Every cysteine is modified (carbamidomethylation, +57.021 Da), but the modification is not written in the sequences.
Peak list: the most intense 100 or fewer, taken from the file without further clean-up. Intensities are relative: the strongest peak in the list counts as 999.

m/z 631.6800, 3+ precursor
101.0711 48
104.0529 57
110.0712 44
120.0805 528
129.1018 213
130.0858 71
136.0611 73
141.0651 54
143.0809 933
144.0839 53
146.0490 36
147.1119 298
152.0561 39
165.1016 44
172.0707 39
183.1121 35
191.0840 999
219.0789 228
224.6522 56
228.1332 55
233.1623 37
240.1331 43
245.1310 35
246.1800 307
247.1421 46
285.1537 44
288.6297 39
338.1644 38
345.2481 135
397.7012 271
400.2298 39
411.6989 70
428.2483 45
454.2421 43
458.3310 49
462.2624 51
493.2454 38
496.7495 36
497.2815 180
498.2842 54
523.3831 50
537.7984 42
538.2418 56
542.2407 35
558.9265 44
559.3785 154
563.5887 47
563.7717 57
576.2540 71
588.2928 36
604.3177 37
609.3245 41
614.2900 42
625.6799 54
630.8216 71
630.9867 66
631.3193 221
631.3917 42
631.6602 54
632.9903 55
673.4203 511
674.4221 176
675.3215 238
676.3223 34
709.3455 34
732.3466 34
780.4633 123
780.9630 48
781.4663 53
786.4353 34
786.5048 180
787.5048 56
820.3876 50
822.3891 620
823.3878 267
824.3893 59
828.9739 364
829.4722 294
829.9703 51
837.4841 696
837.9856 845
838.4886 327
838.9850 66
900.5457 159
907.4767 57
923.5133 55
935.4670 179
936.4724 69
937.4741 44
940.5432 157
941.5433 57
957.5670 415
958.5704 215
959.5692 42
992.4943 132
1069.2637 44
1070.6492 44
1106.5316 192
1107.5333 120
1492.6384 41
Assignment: SMNSRVFIGNLNTLVVK selected as M+1, probability 0.90
Modified residues: none; Elemental formula: C83H142N24O24S; Theoretical neutral mass: 1891.0350 Da; Matched intensity: 75%; Bond coverage: 14 of 16; Residues whose order the peaks leave open: S1-M2, S4-R5
Identified fragments:
y1 +K	147.1119
y2 +V	246.1800
y3 +V	345.2481
y4 +L	458.3310
y5 +T	559.3785
y6 +N	673.4203
y7 +L	786.5048
y8 +N	900.5457
y9 +G	957.5670
y10 +I	1070.6492
y14++	780.4633
y15++ +N	837.4841
b2 +SM	219.0789
b5 +NSR	576.2540
b5++	288.6297
b6 +V	675.3215
b6++	338.1644
b7 +F	822.3891
b7++	411.6989
b8 +I	935.4670
b9 +G	992.4943
b9++	496.7495
b10 +N	1106.5316
y1-H2O	129.1018
y1-NH3	130.0858
y9-NH3	940.5432
y15-NH3++	828.9739
b13-NH3++	709.3455
a2	191.0840
a8	907.4767
precursor-NH3+++	625.6799
int. GN	172.0707
int. NL	228.1332
int. VF	247.1421
int. IGN	285.1537
int. NTLV	428.2483
imm. M	104.0529
imm. F	120.0805
y6 iso1	674.4221
b6 iso1	676.3223
y14++ iso1	780.9630
y14++ iso2	781.4663
y7 iso1	787.5048
b7 iso1	823.3878
b7 iso2	824.3893
y15-NH3++ iso1	829.4722
y15-NH3++ iso2	829.9703
y15++ iso1	837.9856
y15++ iso2	838.4886
y15++ iso3	838.9850
b8 iso1	936.4724
b8 iso2	937.4741
y9-NH3 iso1	941.5433
y9 iso1	958.5704
y9 iso2	959.5692
b10 iso1	1107.5333

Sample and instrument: Organism: Homo sapiens. Fragmentation by HCD.